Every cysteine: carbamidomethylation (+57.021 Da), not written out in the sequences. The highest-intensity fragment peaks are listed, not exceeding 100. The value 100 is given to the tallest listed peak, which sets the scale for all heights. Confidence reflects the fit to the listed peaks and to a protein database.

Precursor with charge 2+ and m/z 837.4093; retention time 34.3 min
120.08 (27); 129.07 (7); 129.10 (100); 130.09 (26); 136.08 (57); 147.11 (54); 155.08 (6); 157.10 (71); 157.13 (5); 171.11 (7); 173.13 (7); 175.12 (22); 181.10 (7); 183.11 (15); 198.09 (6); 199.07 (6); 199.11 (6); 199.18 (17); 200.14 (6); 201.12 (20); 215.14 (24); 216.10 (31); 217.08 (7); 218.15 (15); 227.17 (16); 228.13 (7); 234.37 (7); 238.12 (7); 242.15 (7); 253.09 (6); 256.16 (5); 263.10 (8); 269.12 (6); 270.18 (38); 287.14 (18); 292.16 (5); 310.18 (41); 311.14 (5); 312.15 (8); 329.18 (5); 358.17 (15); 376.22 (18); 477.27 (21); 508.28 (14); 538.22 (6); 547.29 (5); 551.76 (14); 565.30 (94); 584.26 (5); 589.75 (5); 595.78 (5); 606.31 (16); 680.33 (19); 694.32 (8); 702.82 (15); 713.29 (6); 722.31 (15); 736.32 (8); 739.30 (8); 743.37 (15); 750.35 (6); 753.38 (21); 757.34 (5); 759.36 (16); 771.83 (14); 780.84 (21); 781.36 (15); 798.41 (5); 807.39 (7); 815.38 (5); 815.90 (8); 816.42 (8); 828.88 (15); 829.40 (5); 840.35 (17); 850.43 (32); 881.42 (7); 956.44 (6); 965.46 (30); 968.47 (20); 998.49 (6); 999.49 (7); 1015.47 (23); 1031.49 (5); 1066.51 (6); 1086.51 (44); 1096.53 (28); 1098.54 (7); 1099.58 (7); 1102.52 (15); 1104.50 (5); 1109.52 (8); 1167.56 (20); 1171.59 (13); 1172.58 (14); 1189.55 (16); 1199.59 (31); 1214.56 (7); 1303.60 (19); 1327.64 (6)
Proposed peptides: {"(carb)-LLTNSHDGLDGPTYK": "firm, 99%"}
Calculated monoisotopic mass: 1672.8057 Da
Cleavages seen: 13 of 14
Source protein: Proteasome activator complex subunit 3 (PSME3, P61289)
Precursor neutral mass: 1672.804 Da
Order not fixed by the main ion series: P12-T13
Peaks accounted for:
m/z 129.10: a1
m/z 130.09: y1-NH3
m/z 136.08: immonium Y
m/z 147.11: y1
m/z 155.08: internal GP
m/z 157.10: b1
m/z 171.11: internal GL
m/z 181.10: internal PT-H2O
m/z 198.09: internal TN-H2O
m/z 199.11: internal PT
m/z 215.14: internal LT
m/z 216.10: internal TN
m/z 253.09: internal HD
m/z 270.18: b2
m/z 292.16: y2-H2O
m/z 310.18: y2
m/z 329.18: internal LTN
m/z 508.28: y4
m/z 547.29: y5-H2O
m/z 551.76: y10^2+
m/z 565.30: y5
m/z 680.33: y6
m/z 702.82: y13^2+
m/z 750.35: y14-H2O^2+
m/z 759.36: y14^2+
m/z 850.43: y8
m/z 881.42: b8
m/z 965.46: y9
m/z 1102.52: y10
m/z 1109.52: b10
m/z 1189.55: y11
m/z 1303.60: y12

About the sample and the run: The sample under study is from Homo sapiens. The sample: material: lung tissue; clinical group: lung squamous cell carcinoma tumor; method: label-free LC-MS/MS, Q Exactive, basic reversed-phase fractionation; fraction: bRPLC fraction 12. MS/MS fragmentation: HCD.